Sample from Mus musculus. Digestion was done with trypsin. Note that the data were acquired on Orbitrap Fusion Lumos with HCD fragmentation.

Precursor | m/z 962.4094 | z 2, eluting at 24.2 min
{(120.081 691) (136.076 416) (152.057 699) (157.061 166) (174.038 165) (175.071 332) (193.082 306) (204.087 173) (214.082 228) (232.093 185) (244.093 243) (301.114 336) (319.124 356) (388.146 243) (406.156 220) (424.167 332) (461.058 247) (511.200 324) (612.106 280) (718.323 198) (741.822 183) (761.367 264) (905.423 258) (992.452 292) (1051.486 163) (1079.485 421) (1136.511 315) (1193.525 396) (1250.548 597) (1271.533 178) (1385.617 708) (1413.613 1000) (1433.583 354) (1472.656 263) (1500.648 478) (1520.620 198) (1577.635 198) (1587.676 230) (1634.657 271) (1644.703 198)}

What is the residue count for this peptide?
It contains 23 residues.

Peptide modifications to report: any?
No, there is none to report.

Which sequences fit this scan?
{"AAFGGSGGRGSSSGGGYSSGSSS": "99%"}

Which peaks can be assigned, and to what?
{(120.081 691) [immonium F] (136.076 416) [immonium Y] (152.057 699) [none] (157.061 166) [none] (174.038 165) [none] (175.071 332) [y2-18] (193.082 306) [y2] (204.087 173) [none] (214.082 228) [int. GSS-18] (232.093 185) [int. GSS] (244.093 243) [none] (301.114 336) [none] (319.124 356) [y4-18] (388.146 243) [none] (406.156 220) [y5-18] (424.167 332) [y5] (461.058 247) [none] (511.200 324) [y6] (612.106 280) [none] (718.323 198) [none] (741.822 183) [b18-18^2] (761.367 264) [b9] (905.423 258) [b11] (992.452 292) [b12] (1051.486 163) [a13] (1079.485 421) [b13] (1136.511 315) [b14] (1193.525 396) [b15] (1250.548 597) [b16] (1271.533 178) [none] (1385.617 708) [a17] (1413.613 1000) [b17] (1433.583 354) [y17] (1472.656 263) [a18] (1500.648 478) [b18] (1520.620 198) [y18] (1577.635 198) [y19] (1587.676 230) [b19] (1634.657 271) [y20] (1644.703 198) [b20]}

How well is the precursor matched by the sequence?
Error +2.7 ppm vs. calculated m/z 962.4068.

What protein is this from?
Keratin, type II cytoskeletal 2 epidermal (KRT2, P35908, Homo sapiens), residues 516 to 538.